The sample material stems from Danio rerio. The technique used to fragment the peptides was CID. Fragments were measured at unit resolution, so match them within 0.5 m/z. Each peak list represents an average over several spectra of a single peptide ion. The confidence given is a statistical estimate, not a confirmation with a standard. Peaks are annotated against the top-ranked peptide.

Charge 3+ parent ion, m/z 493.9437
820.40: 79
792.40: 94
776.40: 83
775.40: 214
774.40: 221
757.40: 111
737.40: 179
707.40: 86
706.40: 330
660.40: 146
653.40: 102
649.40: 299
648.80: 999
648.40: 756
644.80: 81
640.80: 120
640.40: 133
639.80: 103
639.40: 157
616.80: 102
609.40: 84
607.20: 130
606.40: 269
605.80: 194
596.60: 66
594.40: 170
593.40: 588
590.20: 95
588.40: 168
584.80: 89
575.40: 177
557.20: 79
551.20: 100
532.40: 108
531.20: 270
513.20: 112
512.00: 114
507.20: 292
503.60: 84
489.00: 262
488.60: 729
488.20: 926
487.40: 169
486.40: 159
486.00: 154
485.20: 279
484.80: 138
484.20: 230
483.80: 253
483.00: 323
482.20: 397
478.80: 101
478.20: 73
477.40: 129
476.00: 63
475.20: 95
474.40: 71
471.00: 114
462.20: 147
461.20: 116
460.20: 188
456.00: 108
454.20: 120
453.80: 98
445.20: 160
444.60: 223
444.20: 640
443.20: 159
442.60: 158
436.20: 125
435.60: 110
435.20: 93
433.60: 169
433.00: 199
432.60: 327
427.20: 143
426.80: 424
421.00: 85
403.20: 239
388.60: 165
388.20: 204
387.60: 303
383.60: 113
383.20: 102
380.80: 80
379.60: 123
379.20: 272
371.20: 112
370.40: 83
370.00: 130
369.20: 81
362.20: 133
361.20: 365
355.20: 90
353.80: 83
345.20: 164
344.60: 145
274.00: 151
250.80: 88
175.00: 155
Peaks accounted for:
- y1 +R, 175.00
- y3 +EV, 403.20
- y4 +Q, 531.20
- y5 +E, 660.40
- y6 +N, 774.40
- y6^2+, 387.60
- y7^2+ +I, 444.20
- y11^2+, 648.80
- b4, 379.20
- b6 +LT, 593.40
- b7 +I, 706.40
- b7^2+, 353.80
- b8 +N, 820.40
- b9^2+ +E, 475.20
- b12^2+ +QEV, 653.40
- b4-18, 361.20
- b5-18, 474.40
- precursor-18^3+, 488.20
- b6 M+1, 594.40
- b7 M+1, 707.40
Leading candidate: LAPPLTINEQEVR, very high, 99%
Formula: C65H110N18O21; Theoretical neutral mass: 1478.8093 Da; Order not fixed by the main ion series: L1-A2, L5-T6, E11-V12